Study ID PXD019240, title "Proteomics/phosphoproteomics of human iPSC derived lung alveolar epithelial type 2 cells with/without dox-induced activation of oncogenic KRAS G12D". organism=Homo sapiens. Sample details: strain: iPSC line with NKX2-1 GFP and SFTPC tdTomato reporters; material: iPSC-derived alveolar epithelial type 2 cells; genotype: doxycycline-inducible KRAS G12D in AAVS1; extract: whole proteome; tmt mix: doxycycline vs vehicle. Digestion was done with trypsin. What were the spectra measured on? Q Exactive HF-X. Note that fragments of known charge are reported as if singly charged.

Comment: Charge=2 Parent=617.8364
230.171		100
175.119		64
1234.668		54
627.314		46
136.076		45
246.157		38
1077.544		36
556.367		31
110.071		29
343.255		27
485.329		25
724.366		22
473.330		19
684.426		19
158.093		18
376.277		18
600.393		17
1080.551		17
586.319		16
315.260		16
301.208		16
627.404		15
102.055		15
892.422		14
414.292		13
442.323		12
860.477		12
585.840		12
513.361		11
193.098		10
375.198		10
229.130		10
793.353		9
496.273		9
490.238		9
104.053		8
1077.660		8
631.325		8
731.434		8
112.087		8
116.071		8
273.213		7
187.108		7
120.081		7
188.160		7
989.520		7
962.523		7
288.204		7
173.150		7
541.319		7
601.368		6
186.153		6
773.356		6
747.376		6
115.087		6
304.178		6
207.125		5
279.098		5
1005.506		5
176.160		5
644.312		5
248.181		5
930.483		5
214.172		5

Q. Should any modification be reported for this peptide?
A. Yes, report a TMT 6/10/11-plex tag on the N-terminus.

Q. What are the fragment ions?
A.
- immonium E, 102.055
- immonium M, 104.053
- immonium R-NH3, 112.087
- y_1-NH3, 158.093
- y_1, 175.119
- y_2-NH3, 229.130
- tag ion, 230.171
- y_2, 246.157
- a_1, 315.260
- b_1, 343.255
- y_3, 375.198
- b_2, 442.323
- b_3, 513.361
- b_4, 600.393
- b_5, 731.434
- y_7, 793.353
- b_6, 860.477
- y_8, 892.422
- b_7, 989.520
- parent, 1234.668

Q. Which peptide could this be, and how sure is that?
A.
- [TMT6plex]-LVASMEEAR, 0.99